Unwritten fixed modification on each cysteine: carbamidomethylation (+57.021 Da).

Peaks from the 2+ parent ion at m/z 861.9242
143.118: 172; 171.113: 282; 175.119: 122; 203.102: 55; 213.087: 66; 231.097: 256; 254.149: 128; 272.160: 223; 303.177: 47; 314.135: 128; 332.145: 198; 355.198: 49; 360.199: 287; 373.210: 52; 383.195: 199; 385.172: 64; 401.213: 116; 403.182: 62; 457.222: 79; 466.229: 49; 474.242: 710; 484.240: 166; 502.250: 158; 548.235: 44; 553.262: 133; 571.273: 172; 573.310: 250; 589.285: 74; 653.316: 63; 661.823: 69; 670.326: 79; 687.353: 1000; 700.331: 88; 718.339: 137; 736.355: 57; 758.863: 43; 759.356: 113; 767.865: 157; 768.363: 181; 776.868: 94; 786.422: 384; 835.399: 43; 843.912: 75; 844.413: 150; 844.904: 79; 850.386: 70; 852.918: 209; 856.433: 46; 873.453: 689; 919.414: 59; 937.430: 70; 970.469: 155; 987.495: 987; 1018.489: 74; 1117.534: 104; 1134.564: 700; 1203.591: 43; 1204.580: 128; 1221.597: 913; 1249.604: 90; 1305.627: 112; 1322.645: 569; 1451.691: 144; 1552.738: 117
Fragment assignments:
mz,ion
175.119,y1 +R
303.177,y2 +Q
360.199,y3 +G
474.242,y4 +N
573.310,y5 +V
687.353,y6 +N
786.422,y7 +V
873.453,y8 +S
987.495,y9 +N
1134.564,y10 +F
1221.597,y11 +S
1322.645,y12 +T
661.823,y12(2+)
1451.691,y13 +E
1552.738,y14 +T
776.868,y14(2+)
171.113,b2 +AV
272.160,b3 +T
502.250,b5 +ET
589.285,b6 +S
736.355,b7 +F
850.386,b8 +N
937.430,b9 +S
1249.604,b12 +VNV
670.326,y6-17
856.433,y8-17
970.469,y9-17
1117.534,y10-17
1203.591,y11-18
1204.580,y11-17
1305.627,y12-17
653.316,y12-17(2+)
767.865,y14-18(2+)
768.363,y14-17(2+)
254.149,b3-18
383.195,b4-18
484.240,b5-18
571.273,b6-18
718.339,b7-18
919.414,b9-18
1018.489,b10-18
143.118,a2
852.918,prec-18(2+)
203.102,int TE-28
213.087,int TE-18
231.097,int TE
314.135,int TET-18
332.145,int TET
Rank 1: AVTETSFNSVNVNGQR
Conf.: 99%
Mods: none
Monoisotopic mass: 1721.8333 Da
Mass error: +0.3 ppm
Share of listed intensity explained: 90%
Observed mass: 1721.834 Da

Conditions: Dissociation method: HCD. Origin: chemical peptide synthesis.